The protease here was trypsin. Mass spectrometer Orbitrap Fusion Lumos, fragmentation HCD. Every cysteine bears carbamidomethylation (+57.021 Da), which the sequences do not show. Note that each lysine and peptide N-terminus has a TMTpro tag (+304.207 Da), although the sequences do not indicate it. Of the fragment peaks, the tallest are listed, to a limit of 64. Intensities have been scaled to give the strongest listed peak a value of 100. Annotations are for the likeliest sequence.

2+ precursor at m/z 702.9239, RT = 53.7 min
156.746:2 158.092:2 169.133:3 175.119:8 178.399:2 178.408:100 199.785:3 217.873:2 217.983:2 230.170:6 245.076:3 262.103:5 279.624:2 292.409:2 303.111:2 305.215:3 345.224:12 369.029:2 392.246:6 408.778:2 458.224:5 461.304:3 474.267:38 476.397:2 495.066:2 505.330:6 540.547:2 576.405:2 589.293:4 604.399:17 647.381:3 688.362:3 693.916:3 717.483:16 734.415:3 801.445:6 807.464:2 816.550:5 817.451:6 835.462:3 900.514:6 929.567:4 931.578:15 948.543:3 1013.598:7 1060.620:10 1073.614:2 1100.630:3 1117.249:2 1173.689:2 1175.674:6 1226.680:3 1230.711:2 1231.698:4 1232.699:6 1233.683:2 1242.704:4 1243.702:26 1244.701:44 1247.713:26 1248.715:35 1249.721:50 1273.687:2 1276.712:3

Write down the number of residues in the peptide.
A total of 10 residues.

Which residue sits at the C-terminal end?
Arginine, symbol R.

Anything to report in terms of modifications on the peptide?
No, there is none to report.

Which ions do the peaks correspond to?
474.267: y4+
604.399: b3+
717.483: b4+
931.578: b6+
345.224: y3+
1060.620: b7+
175.119: y1+
1013.598: y9+
505.330: b2+
392.246: b1+
801.445: y7+
900.514: y8+
816.550: b5+
589.293: y5+
688.362: y6+
693.916: precursor-H2O++
305.215: cleaved tag
576.405: a3+
158.092: y1-NH3+

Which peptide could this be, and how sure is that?
SLVLVDELGR
Confidence in the match: confident

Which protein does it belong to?
DNA mismatch repair protein Msh6 (MSH6, P52701), residues 1208 to 1217.

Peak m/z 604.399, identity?
That's b3+ at m/z 604.399, in other words the first 3 residues (SLV), charge 1+.

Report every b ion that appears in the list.
b1, b2, b3, b4, b5, b6 and b7.